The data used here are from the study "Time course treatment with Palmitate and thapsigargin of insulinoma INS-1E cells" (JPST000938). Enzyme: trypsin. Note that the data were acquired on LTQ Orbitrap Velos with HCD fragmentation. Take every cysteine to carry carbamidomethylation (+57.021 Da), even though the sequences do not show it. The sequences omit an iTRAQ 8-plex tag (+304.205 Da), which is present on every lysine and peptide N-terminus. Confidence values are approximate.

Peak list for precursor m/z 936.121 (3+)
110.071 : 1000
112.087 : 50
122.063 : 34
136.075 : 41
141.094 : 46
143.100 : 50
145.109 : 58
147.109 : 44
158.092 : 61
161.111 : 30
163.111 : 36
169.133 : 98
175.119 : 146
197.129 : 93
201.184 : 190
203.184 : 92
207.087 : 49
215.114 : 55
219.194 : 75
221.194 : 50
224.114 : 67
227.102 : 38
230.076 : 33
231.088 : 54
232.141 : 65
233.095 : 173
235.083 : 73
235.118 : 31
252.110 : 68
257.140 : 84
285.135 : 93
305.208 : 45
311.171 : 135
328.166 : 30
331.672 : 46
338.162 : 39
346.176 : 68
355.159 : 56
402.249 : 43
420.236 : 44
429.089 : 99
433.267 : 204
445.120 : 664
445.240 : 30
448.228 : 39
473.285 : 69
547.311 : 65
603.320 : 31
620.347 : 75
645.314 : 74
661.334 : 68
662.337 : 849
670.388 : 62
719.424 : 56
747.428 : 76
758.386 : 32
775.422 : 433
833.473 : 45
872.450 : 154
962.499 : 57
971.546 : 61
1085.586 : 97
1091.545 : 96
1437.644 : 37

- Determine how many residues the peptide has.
  Number of residues: 22.

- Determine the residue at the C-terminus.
  Arginine, i.e. R.

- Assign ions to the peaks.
  H immonium = 110.071 | R-NH3 immonium = 112.087 | y1-NH3 = 158.092 | int. PV-CO = 169.133 | y1 = 175.119 | int. PV = 197.129 | y2-NH3 = 215.114 | int. NH-CO = 224.114 | int. ND = 230.076 | y2 = 232.141 | int. NH = 252.110 | int. HF-CO = 257.140 | int. HF = 285.135 | tag ion = 305.208 | int. PVN = 311.171 | y4 = 402.249 | b1 = 433.267 | int. PVNH = 448.228 | y5 = 473.285 | b2 = 547.311 | y6-NH3 = 603.320 | y6 = 620.347 | b3-NH3 = 645.314 | b3 = 662.337 | y7 = 719.424 | a4 = 747.428 | b4-NH3 = 758.386 | b4 = 775.422 | y8 = 833.473 | y9 = 962.499 | b6 = 971.546 | b7 = 1085.586 | y10 = 1091.545 | y13 = 1437.644

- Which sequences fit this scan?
    QNDIPVNHFACDEENVFAAVGR (confidence 99%)

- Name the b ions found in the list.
  b1, b2, b3, b4, b6 and b7.

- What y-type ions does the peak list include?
  y1, y2, y4, y5, y6, y7, y8, y9, y10 and y13.

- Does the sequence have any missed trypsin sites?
  Missed sites: 0.

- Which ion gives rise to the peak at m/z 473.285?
  m/z: 473.285 | Ion: y5 | Description: the last 5 residues (AAVGR), charge 1+